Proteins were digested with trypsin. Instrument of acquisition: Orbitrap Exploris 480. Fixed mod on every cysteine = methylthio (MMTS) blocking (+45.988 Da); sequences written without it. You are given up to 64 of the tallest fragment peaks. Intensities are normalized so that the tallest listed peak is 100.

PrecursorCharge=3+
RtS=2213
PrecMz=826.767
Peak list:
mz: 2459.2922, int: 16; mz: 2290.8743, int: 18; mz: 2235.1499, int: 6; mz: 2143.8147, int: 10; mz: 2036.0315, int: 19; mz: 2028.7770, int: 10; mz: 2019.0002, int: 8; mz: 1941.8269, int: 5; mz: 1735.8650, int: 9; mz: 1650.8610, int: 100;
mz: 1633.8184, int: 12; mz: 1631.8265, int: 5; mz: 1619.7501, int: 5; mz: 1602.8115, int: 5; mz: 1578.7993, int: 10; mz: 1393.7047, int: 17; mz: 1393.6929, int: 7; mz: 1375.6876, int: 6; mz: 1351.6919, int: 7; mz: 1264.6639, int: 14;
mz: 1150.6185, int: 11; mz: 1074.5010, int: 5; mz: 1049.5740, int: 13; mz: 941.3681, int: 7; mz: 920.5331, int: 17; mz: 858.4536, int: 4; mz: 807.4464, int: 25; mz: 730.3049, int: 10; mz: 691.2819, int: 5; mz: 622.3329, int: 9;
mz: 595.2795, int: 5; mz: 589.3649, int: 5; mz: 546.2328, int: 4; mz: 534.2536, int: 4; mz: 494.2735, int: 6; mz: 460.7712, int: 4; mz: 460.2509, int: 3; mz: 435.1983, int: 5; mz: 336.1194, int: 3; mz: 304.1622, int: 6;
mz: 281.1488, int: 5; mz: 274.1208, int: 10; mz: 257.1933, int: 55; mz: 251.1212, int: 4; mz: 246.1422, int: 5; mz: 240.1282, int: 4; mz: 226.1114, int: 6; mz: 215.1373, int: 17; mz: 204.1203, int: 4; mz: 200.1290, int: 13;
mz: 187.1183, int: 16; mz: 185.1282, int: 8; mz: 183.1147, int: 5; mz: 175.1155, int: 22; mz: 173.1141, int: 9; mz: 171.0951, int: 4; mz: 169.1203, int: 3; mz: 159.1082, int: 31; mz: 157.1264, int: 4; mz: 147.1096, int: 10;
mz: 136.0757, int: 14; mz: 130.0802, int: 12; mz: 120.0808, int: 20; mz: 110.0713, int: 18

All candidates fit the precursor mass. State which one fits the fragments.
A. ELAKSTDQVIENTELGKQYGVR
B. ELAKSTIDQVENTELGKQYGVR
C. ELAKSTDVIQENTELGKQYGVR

B = ELAKSTIDQVENTELGKQYGVR. Matched fragment ions of the b and y series: 10 for A, 12 for B and 10 for C.

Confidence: very high
Peak identities: 175.1155 [y1], 494.2735 [y4], 622.3329 [y5], 807.4464 [y7], 920.5331 [y8], 460.7712 [y8++], 1049.5740 [y9], 1150.6185 [y10], 1264.6639 [y11], 1393.7047 [y12], 1735.8650 [y15], 858.4536 [b8], 1375.6876 [y12-H2O], 1602.8115 [y14-H2O], 2019.0002 [y18-H2O], 215.1373 [a2], 136.0757 [Y immonium]